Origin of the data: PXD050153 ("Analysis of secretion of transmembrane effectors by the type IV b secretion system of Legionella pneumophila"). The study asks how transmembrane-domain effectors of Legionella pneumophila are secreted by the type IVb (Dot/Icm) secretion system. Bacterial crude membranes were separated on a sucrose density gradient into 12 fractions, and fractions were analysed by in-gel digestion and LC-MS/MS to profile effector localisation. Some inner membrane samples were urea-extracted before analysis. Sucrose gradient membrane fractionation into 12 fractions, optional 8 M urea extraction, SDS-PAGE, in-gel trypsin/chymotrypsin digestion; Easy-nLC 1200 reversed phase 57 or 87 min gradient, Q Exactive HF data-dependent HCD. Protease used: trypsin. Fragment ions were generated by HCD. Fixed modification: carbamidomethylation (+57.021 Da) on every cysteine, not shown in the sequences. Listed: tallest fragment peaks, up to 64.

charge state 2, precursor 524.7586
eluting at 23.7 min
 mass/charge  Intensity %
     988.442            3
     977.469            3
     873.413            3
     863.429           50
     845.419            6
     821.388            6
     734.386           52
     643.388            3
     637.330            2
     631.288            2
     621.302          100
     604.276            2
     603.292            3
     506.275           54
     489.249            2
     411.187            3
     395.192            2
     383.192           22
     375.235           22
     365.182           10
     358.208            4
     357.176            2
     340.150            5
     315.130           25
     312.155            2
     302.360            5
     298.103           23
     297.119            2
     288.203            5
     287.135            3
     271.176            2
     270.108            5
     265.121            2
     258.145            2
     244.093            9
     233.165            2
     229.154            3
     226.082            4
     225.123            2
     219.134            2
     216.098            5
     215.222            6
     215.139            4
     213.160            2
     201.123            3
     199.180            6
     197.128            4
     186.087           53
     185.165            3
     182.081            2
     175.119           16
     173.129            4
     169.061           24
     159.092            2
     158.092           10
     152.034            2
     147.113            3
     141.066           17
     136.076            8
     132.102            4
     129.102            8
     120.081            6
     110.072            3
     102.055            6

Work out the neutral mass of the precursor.
1047.503 Da, where the mass equals 2 times (m/z − 1.00728).

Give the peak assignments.
175.119	y1 +R
288.203	y2 +L
375.235	y3 +S
506.275	y4 +M
621.302	y5 +D
734.386	y6 +L
863.429	y7 +E
977.469	y8 +N
186.087	b2 +AN
315.130	b3 +E
271.176	y2-NH3
358.208	y3-NH3
603.292	y5-H2O
604.276	y5-NH3
845.419	y7-H2O
169.061	b2-NH3
297.119	b3-H2O
298.103	b3-NH3
411.187	b4-NH3
158.092	a2
287.135	a3
173.129	SL-CO internal
201.123	SL internal
216.098	NE-CO internal
226.082	NE-H2O internal
244.093	NE internal
357.176	NEL internal
102.055	E immonium

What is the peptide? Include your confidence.
ANELDMSLR (0.99)

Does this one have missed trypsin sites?
Zero.

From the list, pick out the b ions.
b2 and b3.